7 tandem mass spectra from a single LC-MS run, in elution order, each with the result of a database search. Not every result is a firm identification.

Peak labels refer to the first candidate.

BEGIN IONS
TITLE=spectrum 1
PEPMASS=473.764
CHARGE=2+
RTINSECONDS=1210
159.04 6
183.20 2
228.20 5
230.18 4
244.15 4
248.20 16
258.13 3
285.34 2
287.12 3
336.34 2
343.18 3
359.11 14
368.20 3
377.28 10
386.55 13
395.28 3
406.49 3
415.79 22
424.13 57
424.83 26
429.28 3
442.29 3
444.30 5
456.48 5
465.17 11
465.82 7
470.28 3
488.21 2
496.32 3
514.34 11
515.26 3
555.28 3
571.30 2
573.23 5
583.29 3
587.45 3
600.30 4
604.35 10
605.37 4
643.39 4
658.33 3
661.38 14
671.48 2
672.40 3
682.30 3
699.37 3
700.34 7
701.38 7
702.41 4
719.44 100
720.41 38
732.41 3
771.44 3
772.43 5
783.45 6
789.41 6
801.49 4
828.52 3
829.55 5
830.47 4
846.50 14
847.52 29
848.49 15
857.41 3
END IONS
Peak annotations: [(228.20, "b(2)"), (230.18, "y(2)-H2O"), (248.20, "y(2)"), (424.13, "y(7)²⁺"), (604.35, "y(5)"), (605.37, "y(5) iso1"), (682.30, "b(6)-NH3"), (699.37, "b(6)"), (719.44, "y(6)"), (720.41, "y(6) iso1"), (783.45, "b(7)-NH3"), (829.55, "y(7)-H2O"), (847.52, "y(7)"), (848.49, "y(7) iso1")]
Peptide: VKDENITK
Estimated confidence: medium

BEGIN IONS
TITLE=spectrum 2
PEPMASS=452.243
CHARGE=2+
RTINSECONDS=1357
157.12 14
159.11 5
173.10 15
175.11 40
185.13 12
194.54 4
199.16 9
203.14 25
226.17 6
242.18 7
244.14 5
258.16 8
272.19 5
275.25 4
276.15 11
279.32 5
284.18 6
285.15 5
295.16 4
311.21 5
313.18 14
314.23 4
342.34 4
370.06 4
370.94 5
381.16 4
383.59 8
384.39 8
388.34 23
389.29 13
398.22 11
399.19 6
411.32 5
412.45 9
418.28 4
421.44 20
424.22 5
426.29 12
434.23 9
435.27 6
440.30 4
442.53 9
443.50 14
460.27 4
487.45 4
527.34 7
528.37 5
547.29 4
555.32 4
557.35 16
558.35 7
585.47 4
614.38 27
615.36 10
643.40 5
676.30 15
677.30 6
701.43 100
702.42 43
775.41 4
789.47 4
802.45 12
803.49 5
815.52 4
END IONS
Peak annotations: [(175.11, "a(2)"), (185.13, "b(2)-H2O"), (203.14, "b(2)"), (258.16, "y(2)-H2O"), (272.19, "b(3)-H2O"), (276.15, "y(2)"), (389.29, "y(3)"), (426.29, "b(5)-H2O"), (443.50, "p-H2O²⁺"), (460.27, "y(4)"), (557.35, "y(5)"), (558.35, "y(5) iso1"), (614.38, "y(6)"), (615.36, "y(6) iso1"), (701.43, "y(7)"), (702.42, "y(7) iso1"), (802.45, "y(8)"), (803.49, "y(8) iso1")]
Peptide: TTSGPAIEK
Estimated confidence: high
Bond coverage: 7 of 8

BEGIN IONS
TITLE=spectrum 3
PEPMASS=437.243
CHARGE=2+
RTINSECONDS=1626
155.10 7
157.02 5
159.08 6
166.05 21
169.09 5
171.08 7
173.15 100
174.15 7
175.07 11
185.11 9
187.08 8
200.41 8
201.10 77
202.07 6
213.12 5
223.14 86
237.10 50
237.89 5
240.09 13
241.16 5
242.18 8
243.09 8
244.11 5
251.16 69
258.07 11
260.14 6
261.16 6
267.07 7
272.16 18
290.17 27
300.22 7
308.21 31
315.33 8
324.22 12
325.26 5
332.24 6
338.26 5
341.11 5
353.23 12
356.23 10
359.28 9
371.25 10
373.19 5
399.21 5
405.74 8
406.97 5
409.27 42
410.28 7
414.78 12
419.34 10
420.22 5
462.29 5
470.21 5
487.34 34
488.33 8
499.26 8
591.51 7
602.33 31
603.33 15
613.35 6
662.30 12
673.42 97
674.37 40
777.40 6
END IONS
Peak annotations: [(173.15, "a(2)"), (175.07, "y(1)"), (201.10, "b(2)"), (260.14, "a(3)"), (272.16, "y(2)"), (353.23, "y(3)-H2O"), (371.25, "y(3)"), (499.26, "y(5)"), (602.33, "b(7)"), (603.33, "b(7) iso1"), (673.42, "y(7)"), (674.37, "y(7) iso1")]
Peptide: VTSSAGVPR
Estimated confidence: low
Could also be: SLADQALR (very low)
Another sequence also explains some of the peaks.

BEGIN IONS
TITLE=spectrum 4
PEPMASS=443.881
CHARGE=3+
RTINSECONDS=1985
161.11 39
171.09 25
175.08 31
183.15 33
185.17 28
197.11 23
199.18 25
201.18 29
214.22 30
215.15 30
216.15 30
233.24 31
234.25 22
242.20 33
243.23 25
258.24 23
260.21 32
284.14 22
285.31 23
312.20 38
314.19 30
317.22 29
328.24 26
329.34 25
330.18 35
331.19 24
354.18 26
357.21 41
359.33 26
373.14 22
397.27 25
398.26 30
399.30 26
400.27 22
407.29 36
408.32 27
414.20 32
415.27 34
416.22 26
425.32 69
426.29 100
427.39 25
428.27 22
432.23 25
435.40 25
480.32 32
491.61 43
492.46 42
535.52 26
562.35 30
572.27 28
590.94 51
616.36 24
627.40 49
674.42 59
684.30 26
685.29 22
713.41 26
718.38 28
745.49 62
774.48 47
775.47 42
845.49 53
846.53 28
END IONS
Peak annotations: [(242.20, "y(2)-H2O"), (260.21, "y(2)"), (314.19, "y(5)²⁺"), (317.22, "y(3)"), (330.18, "b(3)-H2O"), (480.32, "y(4)"), (491.61, "y(8)²⁺"), (535.52, "y(9)²⁺"), (627.40, "y(5)"), (774.48, "y(6)"), (845.49, "y(7)"), (846.53, "y(7) iso1")]
Peptide: MESHAFFYGLK
Estimated confidence: fairly high
Bond coverage: 8 of 10

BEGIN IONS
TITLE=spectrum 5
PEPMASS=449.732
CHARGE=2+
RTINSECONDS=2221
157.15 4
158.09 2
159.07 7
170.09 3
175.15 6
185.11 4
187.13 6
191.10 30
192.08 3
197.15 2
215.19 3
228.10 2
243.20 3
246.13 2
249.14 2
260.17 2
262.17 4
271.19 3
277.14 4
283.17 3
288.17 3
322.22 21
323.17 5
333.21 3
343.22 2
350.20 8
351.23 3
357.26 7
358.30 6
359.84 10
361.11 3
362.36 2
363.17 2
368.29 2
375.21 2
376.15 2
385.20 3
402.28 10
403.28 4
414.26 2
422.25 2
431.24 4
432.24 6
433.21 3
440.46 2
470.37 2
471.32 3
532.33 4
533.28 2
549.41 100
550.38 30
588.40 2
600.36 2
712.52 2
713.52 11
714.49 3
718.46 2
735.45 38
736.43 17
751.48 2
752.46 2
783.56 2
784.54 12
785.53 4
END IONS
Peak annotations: no ion series assigned
Peptide: no peptide assigned

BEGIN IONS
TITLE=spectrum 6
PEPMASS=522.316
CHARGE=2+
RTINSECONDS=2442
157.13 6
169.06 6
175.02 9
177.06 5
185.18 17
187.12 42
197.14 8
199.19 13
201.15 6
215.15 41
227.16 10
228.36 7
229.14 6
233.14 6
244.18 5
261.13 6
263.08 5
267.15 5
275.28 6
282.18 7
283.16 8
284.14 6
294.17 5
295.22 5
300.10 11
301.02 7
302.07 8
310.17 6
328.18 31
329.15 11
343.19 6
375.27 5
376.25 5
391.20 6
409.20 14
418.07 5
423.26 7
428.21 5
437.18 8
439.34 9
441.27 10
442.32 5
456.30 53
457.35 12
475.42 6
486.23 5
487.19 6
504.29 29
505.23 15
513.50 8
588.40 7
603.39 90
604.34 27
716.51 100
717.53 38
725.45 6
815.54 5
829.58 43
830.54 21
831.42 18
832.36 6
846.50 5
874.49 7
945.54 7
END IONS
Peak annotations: [(157.13, "y(1)-H2O"), (175.02, "y(1)"), (187.12, "a(2)"), (197.14, "b(2)-H2O"), (215.15, "b(2)"), (300.10, "a(3)"), (310.17, "b(3)-H2O"), (328.18, "b(3)"), (423.26, "b(4)-H2O"), (439.34, "y(4)-NH3"), (441.27, "b(4)"), (456.30, "y(4)"), (457.35, "y(4) iso1"), (588.40, "b(5)"), (603.39, "y(5)"), (604.34, "y(5) iso1"), (716.51, "y(6)"), (717.53, "y(6) iso1"), (829.58, "y(7)"), (830.54, "y(7) iso1")]
Peptide: DVILFPALR
Estimated confidence: medium

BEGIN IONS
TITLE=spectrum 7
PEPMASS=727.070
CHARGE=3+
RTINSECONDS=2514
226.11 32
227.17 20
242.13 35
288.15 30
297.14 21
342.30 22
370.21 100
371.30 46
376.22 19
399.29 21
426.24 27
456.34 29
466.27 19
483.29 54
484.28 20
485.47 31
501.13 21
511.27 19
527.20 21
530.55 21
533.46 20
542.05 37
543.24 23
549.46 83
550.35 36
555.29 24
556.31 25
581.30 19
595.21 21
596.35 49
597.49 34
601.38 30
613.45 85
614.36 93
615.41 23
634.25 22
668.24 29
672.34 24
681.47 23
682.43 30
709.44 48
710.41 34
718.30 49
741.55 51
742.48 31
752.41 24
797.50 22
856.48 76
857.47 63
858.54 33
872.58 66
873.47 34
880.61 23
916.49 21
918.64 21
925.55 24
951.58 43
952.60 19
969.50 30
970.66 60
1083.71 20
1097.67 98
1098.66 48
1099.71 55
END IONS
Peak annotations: [(242.13, "b(2)"), (399.29, "y(4)-H2O or b(7)²⁺"), (426.24, "b(4)"), (501.13, "y(10)²⁺"), (530.55, "y(5)"), (542.05, "b(10)²⁺"), (549.46, "y(11)²⁺"), (555.29, "b(5)"), (601.38, "y(6)"), (672.34, "y(7)"), (797.50, "b(7)"), (872.58, "y(9)"), (873.47, "y(9) iso1"), (969.50, "b(9) or y(19)²⁺"), (1097.67, "y(11)"), (1098.66, "y(11) iso1")]
Peptide: IQLAELEATLPQAEAALAQAK
Estimated confidence: high
Bond coverage: 10 of 20

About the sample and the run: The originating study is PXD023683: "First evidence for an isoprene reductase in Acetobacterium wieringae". The sample: organism: enrichment culture (Acetobacterium wieringae and Comamonas sp.); material: cells; medium: H2/bicarbonate minimal medium; treatment: no isoprene; time: 10 days. Proteins were digested with trypsin. Fragmentation was carried out by HCD, with Orbitrap Fusion Lumos as the instrument. Fragment tolerance: 0.5 m/z.